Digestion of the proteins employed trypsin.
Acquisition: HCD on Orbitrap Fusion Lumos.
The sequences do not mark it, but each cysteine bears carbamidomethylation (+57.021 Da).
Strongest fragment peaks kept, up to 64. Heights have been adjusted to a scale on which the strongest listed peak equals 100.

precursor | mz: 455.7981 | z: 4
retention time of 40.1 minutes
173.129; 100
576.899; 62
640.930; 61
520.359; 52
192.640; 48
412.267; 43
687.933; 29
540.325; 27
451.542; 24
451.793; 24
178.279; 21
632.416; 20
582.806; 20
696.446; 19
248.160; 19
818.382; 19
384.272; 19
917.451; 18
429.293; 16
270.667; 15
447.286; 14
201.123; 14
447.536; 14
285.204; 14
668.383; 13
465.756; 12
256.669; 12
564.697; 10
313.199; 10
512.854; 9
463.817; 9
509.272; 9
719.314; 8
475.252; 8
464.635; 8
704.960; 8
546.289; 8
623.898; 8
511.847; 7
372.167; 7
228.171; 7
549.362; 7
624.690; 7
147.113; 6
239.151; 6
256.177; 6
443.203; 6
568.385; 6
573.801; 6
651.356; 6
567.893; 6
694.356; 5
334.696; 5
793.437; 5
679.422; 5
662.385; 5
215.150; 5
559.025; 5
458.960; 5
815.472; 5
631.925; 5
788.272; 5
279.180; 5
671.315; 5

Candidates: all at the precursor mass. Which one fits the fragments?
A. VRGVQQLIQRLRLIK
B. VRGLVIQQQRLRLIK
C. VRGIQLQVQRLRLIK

It's A: VRGVQQLIQRLRLIK.

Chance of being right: 0.99
Identified fragments: y1 at 147.113; b2-NH3 at 239.151; b2 at 256.177; b5 2+ at 270.667; a3 at 285.204; b3 at 313.199; b6 2+ at 334.696; a4 at 384.272; b4 at 412.267; precursor-NH3 4+ at 451.542; precursor-NH3 4+ 13C at 451.793; y7 2+ at 463.817; y8-NH3 2+ at 511.847; y8 2+ at 520.359; b5 at 540.325; y9-NH3 2+ at 568.385; y9 2+ at 576.899; y10-NH3 2+ at 632.416; y10 2+ at 640.930; b6-NH3 at 651.356; b6 at 668.383; y11-NH3 2+ at 696.446; y11 2+ at 704.960